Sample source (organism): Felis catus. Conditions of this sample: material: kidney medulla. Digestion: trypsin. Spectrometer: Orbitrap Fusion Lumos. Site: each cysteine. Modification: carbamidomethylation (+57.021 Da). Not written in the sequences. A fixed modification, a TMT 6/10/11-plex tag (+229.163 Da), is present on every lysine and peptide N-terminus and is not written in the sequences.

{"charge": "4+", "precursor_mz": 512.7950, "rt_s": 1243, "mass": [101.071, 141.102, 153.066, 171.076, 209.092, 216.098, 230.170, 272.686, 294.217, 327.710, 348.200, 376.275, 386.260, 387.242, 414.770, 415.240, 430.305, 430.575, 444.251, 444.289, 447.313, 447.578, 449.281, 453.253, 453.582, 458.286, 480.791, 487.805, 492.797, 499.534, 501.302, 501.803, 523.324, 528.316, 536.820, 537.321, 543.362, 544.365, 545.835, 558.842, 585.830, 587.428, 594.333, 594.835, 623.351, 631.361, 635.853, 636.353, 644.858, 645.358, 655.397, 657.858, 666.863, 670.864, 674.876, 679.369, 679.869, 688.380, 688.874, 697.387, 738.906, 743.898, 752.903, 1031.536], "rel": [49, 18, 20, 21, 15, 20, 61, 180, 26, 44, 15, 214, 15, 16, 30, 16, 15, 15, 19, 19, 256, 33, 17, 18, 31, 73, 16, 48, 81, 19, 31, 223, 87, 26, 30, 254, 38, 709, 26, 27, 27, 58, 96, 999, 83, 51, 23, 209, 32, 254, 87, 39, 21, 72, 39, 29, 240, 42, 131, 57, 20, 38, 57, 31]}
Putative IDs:
1. KPSGSSADTSQPAK: very high
PTMs: only the fixed ones; Molecular formula: C79[13C]12H153N20[15N]3O29; Error: -0.5 ppm; Bond coverage: 12 of 13; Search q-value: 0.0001; Observed mass: 2047.151 Da; Order not shown by the fragments: P2-S3
Ions assigned: 101.071 -> imm. Q, 216.098 -> int SQ, 230.170 -> whole tag, 272.686 -> y3++, 294.217 -> b1++, 376.275 -> y1, 386.260 -> b3++, 414.770 -> b4++, 447.313 -> y2, 449.281 -> b5-H2O++, 458.286 -> b5++, 492.797 -> b6-H2O++, 501.803 -> b6++, 528.316 -> b7-H2O++, 537.321 -> b7++, 544.365 -> y3, 585.830 -> b8-H2O++, 587.428 -> b1, 594.835 -> b8++, 636.353 -> b9-H2O++, 645.358 -> b9++, 655.397 -> y4-NH3, 679.869 -> b10-H2O++, 688.874 -> b10++, 743.898 -> b11-H2O++, 752.903 -> b11++